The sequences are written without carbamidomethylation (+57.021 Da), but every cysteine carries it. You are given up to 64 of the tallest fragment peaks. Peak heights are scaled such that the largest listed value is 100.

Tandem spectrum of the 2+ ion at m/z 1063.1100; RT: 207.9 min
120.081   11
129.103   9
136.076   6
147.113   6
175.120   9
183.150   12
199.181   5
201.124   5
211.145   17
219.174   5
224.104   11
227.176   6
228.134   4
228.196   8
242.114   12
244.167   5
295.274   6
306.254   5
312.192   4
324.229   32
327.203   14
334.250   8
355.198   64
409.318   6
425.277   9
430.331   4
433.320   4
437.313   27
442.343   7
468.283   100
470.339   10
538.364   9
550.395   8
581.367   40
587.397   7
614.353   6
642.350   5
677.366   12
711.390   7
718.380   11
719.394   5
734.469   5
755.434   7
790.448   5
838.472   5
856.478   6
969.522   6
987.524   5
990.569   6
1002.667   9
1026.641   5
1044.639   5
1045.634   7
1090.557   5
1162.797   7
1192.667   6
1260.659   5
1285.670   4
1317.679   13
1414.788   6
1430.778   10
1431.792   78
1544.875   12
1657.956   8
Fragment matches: {"y1-18": 129.103, "y1": 147.113, "PI-28 internal": 183.150, "II-28 internal": 199.181, "y2-17": 201.124, "PI internal": 211.145, "b2-18": 224.104, "II internal": 227.176, "LN internal": 228.134, "b2": 242.114, "PII internal": 324.229, "a3": 327.203, "b3": 355.198, "PIII internal": 437.313, "b4": 468.283, "PIIII internal": 550.395, "b5": 581.367, "y6": 677.366, "y7": 790.448, "y9": 990.569, "y11": 1192.667, "y14": 1431.792, "y15": 1544.875, "y16": 1657.956}
Candidates:
* (carb)-TPIIIIPAATTSLITMLNAK | 0.90
Mods: carbamylation on the N-terminus
Calculated monoisotopic mass: 2124.2228 Da
Precursor mass error: -8.2 ppm
Intensity explained: 65%
Organism: Homo sapiens

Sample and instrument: The sample derives from Homo sapiens. Sample details: run type: fraction series; strain: HEK293; material: cells; dose: 250 µg peptide; fraction: 05. Proteolysis was carried out with trypsin. Spectra were acquired by HCD fragmentation.